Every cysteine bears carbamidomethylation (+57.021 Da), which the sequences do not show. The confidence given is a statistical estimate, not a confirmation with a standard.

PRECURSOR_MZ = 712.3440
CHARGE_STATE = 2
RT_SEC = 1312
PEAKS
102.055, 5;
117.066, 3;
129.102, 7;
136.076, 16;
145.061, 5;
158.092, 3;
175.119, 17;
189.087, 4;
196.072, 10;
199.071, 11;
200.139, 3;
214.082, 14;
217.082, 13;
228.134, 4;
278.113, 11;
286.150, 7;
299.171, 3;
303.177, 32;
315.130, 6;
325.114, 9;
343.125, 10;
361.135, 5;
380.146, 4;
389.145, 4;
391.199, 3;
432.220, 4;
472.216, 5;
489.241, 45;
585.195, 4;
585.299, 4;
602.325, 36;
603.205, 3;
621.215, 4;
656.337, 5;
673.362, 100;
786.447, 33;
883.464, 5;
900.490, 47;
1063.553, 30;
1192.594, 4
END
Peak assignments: y1 +R (175.12) | y2 +Q (303.18) | y3 +E (432.22) | y4 +G (489.24) | y5 +L (602.33) | y6 +A (673.36) | y7 +I (786.45) | y8 +N (900.49) | y9 +Y (1063.55) | y10 +E (1192.59) | b2 +GS (145.06) | b4 +SE (361.14) | y1-NH3 (158.09) | y2-NH3 (286.15) | y4-NH3 (472.22) | y5-NH3 (585.30) | y6-NH3 (656.34) | y8-NH3 (883.46) | b3-H2O (214.08) | b4-H2O (343.13) | b6-NH3 (621.22) | a2 (117.07) | SE-CO internal (189.09) | SE-H2O internal (199.07) | NI-CO internal (200.14) | SE internal (217.08) | NI internal (228.13) | YN internal (278.11) | NIA internal (299.17) | GEQ internal (315.13) | SEY internal (380.15) | YNI internal (391.20) | imm E (102.06) | imm Y (136.08)
Likeliest peptide: GSSEYNIALGEQR (very high)
Modified residues: none; Formula: C59H94N18O23; Precursor mass error: -0.3 ppm; Intensity explained: 93%; Bonds covered: 11 of 12

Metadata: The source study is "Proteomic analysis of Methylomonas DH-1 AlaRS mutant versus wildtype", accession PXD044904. The sample was sourced from Methylomonas sp. Conditions of this sample: strain: DH-1; material: cells; medium: nitrate mineral salts medium with 20% methane. Cleavage enzyme: trypsin. Instrument: Q Exactive Plus, HCD.